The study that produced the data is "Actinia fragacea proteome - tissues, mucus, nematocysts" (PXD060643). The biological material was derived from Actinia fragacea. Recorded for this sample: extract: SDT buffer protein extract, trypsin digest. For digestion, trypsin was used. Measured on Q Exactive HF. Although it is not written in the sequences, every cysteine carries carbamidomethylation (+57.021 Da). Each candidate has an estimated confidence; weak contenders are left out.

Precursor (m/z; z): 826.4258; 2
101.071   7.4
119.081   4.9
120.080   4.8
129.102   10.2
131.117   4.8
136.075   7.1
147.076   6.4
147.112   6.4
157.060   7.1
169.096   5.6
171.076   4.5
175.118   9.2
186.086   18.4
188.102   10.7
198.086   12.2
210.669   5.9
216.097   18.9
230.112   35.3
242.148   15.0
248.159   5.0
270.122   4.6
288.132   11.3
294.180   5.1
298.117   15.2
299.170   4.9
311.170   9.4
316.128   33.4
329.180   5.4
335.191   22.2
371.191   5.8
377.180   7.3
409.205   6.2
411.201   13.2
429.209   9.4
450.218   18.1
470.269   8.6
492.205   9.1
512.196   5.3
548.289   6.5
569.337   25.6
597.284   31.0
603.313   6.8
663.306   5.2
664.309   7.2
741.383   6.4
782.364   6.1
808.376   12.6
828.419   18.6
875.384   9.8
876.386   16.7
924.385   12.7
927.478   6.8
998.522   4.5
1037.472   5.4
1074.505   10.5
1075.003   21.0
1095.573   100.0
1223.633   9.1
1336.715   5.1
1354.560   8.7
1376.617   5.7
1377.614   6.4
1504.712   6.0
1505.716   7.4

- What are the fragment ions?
  175.118 is y1 +R | 470.269 is y4 +PTP | 569.337 is y5 +V | 741.383 is y7 +GD | 828.419 is y8 +S | 927.478 is y9 +V | 998.522 is y10 +A | 1095.573 is y11 +P | 548.289 is y11²⁺ | 1223.633 is y12 +Q | 1336.715 is y13 +L | 316.128 is b2 +EW | 429.209 is b3 +L | 603.313 is y12-H2O²⁺ | 298.117 is b2-H2O | 411.201 is b3-H2O | 288.132 is a2 | 101.071 is imm. Q

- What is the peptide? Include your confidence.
    EWLQPAVSGDVPTPR, 99%